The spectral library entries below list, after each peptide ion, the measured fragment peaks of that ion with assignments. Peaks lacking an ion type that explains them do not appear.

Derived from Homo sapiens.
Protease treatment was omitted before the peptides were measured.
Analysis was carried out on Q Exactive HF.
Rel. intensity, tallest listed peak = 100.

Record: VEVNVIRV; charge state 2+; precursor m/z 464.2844
102.055 2 immonium E
201.124 34 a2
214.119 3 internal VN
229.119 38 b2
274.188 4 y2
313.188 2 internal VNV
328.188 1 b3
387.273 14 y3
486.341 11 y4
541.300 1 b5
583.359 3 y5-NH3
600.385 56 y5
682.428 2 y6-NH3
699.453 100 y6
810.486 7 b7
828.496 39 y7
Confidence: near certain

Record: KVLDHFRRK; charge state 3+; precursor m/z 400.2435
120.081 4 immonium F
129.103 13 y1-H2O
211.145 1 b2-NH3
439.257 2 b4-NH3
477.277 2 y7-H2O++
526.811 4 b8++
589.359 2 y4-NH3
726.418 12 y5-NH3
743.445 49 y5
841.446 5 y6-NH3
858.470 6 y6
954.531 9 y7-NH3
971.556 51 y7
1035.589 2 b8-NH3
1053.600 22 y8-NH3
1070.625 100 y8
1198.719 6 prec
Confidence: near certain